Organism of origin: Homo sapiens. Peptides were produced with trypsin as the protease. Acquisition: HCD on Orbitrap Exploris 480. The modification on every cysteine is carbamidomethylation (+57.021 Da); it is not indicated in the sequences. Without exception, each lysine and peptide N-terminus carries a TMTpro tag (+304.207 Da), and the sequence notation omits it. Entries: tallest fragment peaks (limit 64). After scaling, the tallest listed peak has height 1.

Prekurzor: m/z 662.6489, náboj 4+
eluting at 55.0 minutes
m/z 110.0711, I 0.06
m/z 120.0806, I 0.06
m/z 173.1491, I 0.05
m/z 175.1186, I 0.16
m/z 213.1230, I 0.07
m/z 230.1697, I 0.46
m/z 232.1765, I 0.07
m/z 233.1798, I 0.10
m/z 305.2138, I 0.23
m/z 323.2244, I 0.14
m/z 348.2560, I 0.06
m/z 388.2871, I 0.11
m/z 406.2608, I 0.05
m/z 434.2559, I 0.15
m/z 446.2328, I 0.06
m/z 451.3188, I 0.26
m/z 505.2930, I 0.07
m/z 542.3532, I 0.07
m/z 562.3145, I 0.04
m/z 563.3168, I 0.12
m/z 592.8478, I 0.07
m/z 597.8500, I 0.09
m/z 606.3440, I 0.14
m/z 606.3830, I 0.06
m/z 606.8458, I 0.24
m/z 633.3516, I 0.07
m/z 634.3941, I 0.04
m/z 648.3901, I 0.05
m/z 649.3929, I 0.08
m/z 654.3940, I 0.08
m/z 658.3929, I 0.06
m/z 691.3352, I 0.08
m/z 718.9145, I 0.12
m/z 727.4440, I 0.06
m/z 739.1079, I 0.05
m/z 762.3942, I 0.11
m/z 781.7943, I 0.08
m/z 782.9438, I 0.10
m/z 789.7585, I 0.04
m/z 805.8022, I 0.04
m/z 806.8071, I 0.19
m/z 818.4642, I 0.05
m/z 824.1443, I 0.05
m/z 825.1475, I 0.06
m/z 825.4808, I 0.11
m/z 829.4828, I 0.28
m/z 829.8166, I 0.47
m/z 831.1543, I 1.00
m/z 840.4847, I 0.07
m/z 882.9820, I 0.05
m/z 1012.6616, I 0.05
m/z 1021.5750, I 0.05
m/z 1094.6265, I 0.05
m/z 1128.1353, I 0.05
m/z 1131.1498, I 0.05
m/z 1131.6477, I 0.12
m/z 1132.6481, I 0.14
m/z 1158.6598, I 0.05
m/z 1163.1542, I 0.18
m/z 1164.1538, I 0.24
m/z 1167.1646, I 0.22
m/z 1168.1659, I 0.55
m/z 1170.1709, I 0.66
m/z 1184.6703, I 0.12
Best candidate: EAQEKLEQAEKK - confident
Modifications: only the fixed ones; Elemental formula: C92[13C]28H203N21[15N]8O35; Species: Homo sapiens; Neutral mass: 2646.566 Da
Fragment ions:
305.2138,intact tag
406.2608,a1
434.2559,b1
451.3188,y1
505.2930,b2
542.3532,y4^2
597.8500,b5^2
606.3830,y5^2
633.3516,b3
654.3940,b6^2
658.3929,p-17^4
718.9145,b7^2
727.4440,y7^2
762.3942,b4
782.9438,b8^2
818.4642,b9^2
882.9820,b10^2
1012.6616,y3